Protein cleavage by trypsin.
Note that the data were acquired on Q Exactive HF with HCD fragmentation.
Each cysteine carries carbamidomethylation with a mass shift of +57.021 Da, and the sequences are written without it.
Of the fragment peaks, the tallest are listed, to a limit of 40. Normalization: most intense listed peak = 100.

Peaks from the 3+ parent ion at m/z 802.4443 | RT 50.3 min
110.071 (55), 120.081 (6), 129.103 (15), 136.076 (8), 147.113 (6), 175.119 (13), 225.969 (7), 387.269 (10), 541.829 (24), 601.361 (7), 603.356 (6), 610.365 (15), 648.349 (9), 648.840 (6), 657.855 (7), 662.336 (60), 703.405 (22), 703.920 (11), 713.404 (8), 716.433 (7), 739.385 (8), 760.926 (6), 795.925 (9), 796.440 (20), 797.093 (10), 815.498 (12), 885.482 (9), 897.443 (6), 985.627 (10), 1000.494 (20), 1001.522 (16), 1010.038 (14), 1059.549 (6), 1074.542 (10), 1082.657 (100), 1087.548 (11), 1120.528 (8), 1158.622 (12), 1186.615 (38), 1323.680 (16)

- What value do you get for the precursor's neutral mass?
  2404.311 Da, from (m/z − 1.00728) × 3.

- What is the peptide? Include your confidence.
  - RLEGTGVTAN[Deamidated]SVHPGIVLTDVIR, high, 99%

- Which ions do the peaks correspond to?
  1082.657 -> y10; 662.336 -> b13++; 110.071 -> Imm-H; 1186.615 -> b12; 541.829 -> y10++; 703.405 -> y13++; 1000.494 -> b10; 796.440 -> y15++; 1001.522 -> b20-NH3++; 1323.680 -> b13; 610.365 -> y11++; 1010.038 -> b20++; 175.119 -> y1; 1158.622 -> a12; 815.498 -> y7; 1087.548 -> b11; 387.269 -> y3; 885.482 -> b9; 795.925 -> b16++; 739.385 -> b15++; 713.404 -> b7; 601.361 -> y11-H2O++; 716.433 -> y6; 603.356 -> y5; 760.926 -> y14++; 1059.549 -> b21++

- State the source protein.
  Zgc:64106 (zgc:64106, A0A8D3AB27), residues 223 to 245 (not unique: other genes encoding it, 2).

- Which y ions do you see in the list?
  y1, y3, y5, y6, y7, y10, y11, y13, y14 and y15.